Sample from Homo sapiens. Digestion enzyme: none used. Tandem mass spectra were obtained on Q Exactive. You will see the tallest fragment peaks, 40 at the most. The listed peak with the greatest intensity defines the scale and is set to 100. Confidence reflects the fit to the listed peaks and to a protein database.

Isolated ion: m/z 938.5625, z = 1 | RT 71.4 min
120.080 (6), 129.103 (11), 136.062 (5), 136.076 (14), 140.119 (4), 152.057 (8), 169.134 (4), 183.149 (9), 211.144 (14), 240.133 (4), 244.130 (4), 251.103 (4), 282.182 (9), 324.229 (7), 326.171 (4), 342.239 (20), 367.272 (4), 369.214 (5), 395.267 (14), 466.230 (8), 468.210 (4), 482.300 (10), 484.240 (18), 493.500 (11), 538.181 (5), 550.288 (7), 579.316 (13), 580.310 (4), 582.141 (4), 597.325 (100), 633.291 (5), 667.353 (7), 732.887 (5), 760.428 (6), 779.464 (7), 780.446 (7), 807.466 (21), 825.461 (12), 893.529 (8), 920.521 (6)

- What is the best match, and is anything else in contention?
  LPLASDPLL [confident]

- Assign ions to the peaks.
  a2: 183.149
b2: 211.144
internal PLA: 282.182
b3: 324.229
internal DPL: 326.171
y3: 342.239
a4: 367.272
internal PLAS: 369.214
b4: 395.267
b5: 482.300
internal PLASD: 484.240
b6-H2O: 579.316
b6: 597.325
a8: 779.464
b8: 807.466

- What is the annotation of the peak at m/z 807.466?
  Ion b8 is the peak at m/z 807.466: the first 8 residues (LPLASDPL), charge 1+.

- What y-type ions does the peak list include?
  y3.

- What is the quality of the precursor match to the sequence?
  Calc. m/z 938.5557, error +7.2 ppm.

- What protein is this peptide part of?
  Transcription factor EB (TFEB, P19484), residues 443 to 451.